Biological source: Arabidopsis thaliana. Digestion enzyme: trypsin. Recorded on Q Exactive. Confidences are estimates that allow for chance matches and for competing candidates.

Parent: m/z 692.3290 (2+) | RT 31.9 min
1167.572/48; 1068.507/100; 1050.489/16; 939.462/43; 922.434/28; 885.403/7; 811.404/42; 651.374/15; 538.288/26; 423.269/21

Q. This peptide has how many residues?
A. Peptide length = 11 residues.

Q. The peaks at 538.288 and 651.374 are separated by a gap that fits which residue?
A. Observed 113.086, residue mass 113.084, matched to leucine or isoleucine (L/I).

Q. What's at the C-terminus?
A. Lysine [K].

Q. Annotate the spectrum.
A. 538.288 y4, 651.374 y5, 811.404 y6, 939.462 y7, 1068.507 y8, 1167.572 y9, 922.434 y7-17, 1050.489 y8-18

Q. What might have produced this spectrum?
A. {"SEVEQC[Carbamidomethyl]IDYLK": "confident"}